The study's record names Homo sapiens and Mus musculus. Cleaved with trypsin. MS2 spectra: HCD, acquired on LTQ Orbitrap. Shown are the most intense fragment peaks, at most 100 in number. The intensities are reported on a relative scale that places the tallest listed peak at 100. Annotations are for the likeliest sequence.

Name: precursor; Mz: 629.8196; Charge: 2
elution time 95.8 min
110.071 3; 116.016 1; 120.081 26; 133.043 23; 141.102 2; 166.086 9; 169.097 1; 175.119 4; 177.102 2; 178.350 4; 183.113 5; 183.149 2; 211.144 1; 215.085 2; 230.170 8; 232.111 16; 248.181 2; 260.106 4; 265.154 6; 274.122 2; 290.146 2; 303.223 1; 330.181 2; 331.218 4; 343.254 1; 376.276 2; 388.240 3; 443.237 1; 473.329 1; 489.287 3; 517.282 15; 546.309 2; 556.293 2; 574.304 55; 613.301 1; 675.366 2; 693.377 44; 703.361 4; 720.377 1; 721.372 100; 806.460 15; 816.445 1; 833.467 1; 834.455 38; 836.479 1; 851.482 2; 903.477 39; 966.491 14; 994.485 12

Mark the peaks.
166.086 -> y1 +F, 265.154 -> y2 +V, 331.218 -> b1 +[TMT6plex]-T, 388.240 -> b2 +G, 517.282 -> b3 +E, 574.304 -> b4 +G, 721.372 -> b5 +F, 834.455 -> b6 +L, 994.485 -> b7 +C[Carbamidomethyl], 556.293 -> b4-H2O, 703.361 -> b5-H2O, 816.445 -> b6-H2O, 303.223 -> a1, 489.287 -> a3, 546.309 -> a4, 693.377 -> a5, 806.460 -> a6, 966.491 -> a7, 232.111 -> int(C[Carbamidomethyl]V-CO), 260.106 -> int(C[Carbamidomethyl]V), 274.122 -> int(LC[Carbamidomethyl]), 120.081 -> imm(F), 133.043 -> imm(C(cam)), 230.170 -> cleaved tag

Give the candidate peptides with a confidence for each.
[TMT6plex]-TGEGFLC[Carbamidomethyl]VF
ID confidence: almost certain

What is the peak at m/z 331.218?
m/z 331.218 represents b1, namely the first residue (T), charge 1+.